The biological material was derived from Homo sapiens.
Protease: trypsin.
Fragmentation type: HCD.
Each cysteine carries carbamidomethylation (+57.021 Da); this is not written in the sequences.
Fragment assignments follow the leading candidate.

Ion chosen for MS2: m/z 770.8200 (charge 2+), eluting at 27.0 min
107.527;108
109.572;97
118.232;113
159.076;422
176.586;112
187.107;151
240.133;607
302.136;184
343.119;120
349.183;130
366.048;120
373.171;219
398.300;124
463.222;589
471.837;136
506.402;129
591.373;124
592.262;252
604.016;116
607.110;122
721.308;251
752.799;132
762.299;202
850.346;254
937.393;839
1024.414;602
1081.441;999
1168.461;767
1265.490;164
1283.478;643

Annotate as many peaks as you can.
y3 +SSR at 349.183; y5 +GG at 463.222; y6 +Q(+0.98) at 592.262; y7 +E at 721.308; y8 +E at 850.346; y9 +S at 937.393; y10 +S at 1024.414; y11 +G at 1081.441; y12 +S at 1168.461; y13 +D at 1283.478; b2 +AS at 159.076; b4 +VD at 373.171; y13-H2O at 1265.490; b3-H2O at 240.133; prec-NH3++ at 762.299; int(SV) at 187.107; int(SVD) at 302.136

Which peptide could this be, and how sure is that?
ASVDSGSSEEQ(+0.98)GGSSR
Est. probability: 99%

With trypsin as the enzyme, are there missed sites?
The peptide contains none.

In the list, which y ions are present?
y3, y5, y6, y7, y8, y9, y10, y11, y12 and y13.

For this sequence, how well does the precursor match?
The calculated m/z is 770.8215, so the error is -2.0 ppm.

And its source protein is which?
Polymeric immunoglobulin receptor (PIGR, P01833), residues 623 to 638.